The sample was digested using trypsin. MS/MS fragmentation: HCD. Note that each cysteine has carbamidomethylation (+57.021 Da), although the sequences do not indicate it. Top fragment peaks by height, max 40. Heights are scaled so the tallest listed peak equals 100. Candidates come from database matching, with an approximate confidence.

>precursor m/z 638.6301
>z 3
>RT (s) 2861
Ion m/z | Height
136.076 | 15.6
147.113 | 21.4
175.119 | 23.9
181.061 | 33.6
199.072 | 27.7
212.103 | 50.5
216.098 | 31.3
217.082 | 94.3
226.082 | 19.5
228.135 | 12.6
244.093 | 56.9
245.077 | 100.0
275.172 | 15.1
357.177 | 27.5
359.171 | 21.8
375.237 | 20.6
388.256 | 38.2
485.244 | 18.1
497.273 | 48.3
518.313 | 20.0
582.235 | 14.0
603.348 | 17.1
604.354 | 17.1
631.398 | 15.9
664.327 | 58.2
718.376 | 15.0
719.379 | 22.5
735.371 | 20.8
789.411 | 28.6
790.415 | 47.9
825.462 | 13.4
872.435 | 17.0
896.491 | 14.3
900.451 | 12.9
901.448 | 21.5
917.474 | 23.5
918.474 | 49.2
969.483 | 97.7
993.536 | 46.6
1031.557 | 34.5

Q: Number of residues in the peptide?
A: 17 amino acid residues.

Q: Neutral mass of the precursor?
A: Applying (m/z − 1.00728) × 3 yields 1912.868 Da.

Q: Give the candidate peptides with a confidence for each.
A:
* DELNDPNFPHTMDLGAK (99%)

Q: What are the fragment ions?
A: 147.11 is y1 | 275.17 is y3 | 388.26 is y4 | 735.37 is y7 | 872.44 is y8 | 969.48 is y9 | 485.24 is y9^2+ | 664.33 is y12^2+ | 245.08 is b2 | 217.08 is a2 | 359.17 is PNF internal | 582.24 is PHTMD internal
Likely co-fragmented peptide: NELQADIDSLR, 2+, precursor 637.33. Ions: 175.12 is y1 | 244.09 is b2 | 357.18 is b3 | 375.24 is y3 | 603.35 is y5 | 718.38 is y6 | 789.41 is y7 | 917.47 is y8